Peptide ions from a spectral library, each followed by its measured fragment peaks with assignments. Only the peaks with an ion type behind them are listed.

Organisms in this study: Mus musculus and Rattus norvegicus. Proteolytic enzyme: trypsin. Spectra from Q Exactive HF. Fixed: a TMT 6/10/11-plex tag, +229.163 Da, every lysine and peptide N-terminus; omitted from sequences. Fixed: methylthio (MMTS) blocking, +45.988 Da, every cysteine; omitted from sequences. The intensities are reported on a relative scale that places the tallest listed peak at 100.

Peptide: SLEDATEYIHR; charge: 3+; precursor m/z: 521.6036
110.071(55) (Imm-H),
136.075(34) (Imm-Y),
158.092(10) (y1-NH3+),
175.118(51) (y1+),
203.102(8) (internal TE-CO),
230.169(54) (cleaved tag),
231.096(9) (internal TE),
251.149(7) (internal IH),
289.206(14) (a1+),
294.664(6) (y4++),
295.150(14) (y2-NH3+),
312.176(27) (y2+),
317.200(46) (b1+),
402.289(15) (a2+),
425.259(24) (y3+),
430.285(44) (b2+),
531.331(11) (a3+),
559.326(34) (b3+),
588.322(49) (y4+),
656.341(6) (b4-H2O+),
674.352(100) (b4+),
717.363(31) (y5+),
745.390(25) (b5+),
818.410(23) (y6+),
828.427(10) (b6-H2O+),
846.439(8) (b6+),
975.475(10) (b7+)
Est. probability: 99%

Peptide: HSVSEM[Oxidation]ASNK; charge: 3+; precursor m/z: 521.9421
230.169(100) (cleaved tag),
311.677(21) (b4-H2O++),
320.683(11) (b4++),
339.232(15) (a1+),
367.227(44) (b1+),
376.198(19) (b5-H2O++),
376.273(34) (y1+),
385.203(28) (b5++),
436.248(17) (b2-H2O+),
454.258(58) (b2+),
458.721(36) (b6++),
473.289(10) (y2-NH3+),
490.316(46) (y2+),
500.608(11) (precursor-CH4SO+++),
525.332(10) (a3+),
535.316(14) (b3-H2O+),
553.326(39) (b3+),
577.347(64) (y3+),
622.348(12) (b4-H2O+),
640.357(15) (b4+),
648.384(44) (y4+),
769.399(31) (b5+)
Est. probability: 99%

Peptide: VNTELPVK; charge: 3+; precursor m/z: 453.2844
169.132(22) (internal PV-CO),
197.127(7) (internal PV),
230.169(77) (cleaved tag),
286.700(36) (y3++),
301.242(21) (a1+),
329.236(31) (b1+),
376.273(100) (y1+),
415.284(8) (a2+),
443.279(39) (b2+),
475.341(49) (y2+),
516.332(19) (a3+),
526.316(14) (b3-H2O+),
544.326(33) (b3+),
572.393(84) (y3+),
645.374(21) (a4+),
655.358(5) (b4-H2O+),
673.368(98) (b4+),
758.458(4) (a5+),
786.451(20) (b5+)
Est. probability: 99%